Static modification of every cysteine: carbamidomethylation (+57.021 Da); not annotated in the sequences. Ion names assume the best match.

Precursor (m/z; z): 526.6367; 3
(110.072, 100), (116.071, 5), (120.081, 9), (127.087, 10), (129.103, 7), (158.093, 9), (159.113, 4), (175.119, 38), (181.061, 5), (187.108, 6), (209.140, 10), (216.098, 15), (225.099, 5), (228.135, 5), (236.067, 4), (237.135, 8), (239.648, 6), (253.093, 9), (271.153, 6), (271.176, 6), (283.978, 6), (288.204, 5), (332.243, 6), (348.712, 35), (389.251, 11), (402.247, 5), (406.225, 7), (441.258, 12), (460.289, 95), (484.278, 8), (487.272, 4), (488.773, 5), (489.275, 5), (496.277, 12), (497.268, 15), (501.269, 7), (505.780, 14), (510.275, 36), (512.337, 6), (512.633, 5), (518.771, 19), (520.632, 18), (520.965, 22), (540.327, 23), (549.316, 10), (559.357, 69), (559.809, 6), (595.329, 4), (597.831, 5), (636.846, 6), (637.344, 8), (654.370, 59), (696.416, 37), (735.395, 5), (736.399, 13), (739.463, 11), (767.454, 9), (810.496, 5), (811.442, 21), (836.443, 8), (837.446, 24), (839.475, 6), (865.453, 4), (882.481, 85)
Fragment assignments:
m/z 175.119: y1
m/z 288.204: y2
m/z 389.251: y3
m/z 460.289: y4
m/z 559.357: y5
m/z 696.416: y6
m/z 348.712: y6²⁺
m/z 811.442: y7
m/z 406.225: y7²⁺
m/z 597.831: y11²⁺
m/z 271.153: b2
m/z 441.258: b4
m/z 540.327: b5
m/z 654.370: b6
m/z 767.454: b7
m/z 882.481: b8
m/z 510.275: b9²⁺
m/z 559.809: b10²⁺
m/z 595.329: b11²⁺
m/z 158.093: y1-NH3
m/z 271.176: y2-NH3
m/z 637.344: b6-NH3
m/z 865.453: b8-NH3
m/z 501.269: b9-H2O²⁺
m/z 636.846: b12-H2O²⁺
m/z 739.463: a7
m/z 520.632: prec-H2O³⁺
m/z 209.140: internal HV-CO
m/z 225.099: internal DH-CO
m/z 228.135: internal NI
m/z 237.135: internal HV
m/z 253.093: internal DH
m/z 110.072: imm. H
m/z 520.965: prec-H2O³⁺+i
Peptide candidates:
  (+43.01)-ARLGVNIDHVATLR, probability 0.70
  something else, probability 0.30
Measured neutral mass: 1576.888 Da

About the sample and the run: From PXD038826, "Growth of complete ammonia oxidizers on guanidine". Sample from Candidatus Nitrospira inopinata. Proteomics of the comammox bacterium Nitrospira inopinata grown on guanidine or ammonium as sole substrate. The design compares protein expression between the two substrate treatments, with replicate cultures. Proteins were digested with trypsin. Setup: Q Exactive HF, HCD.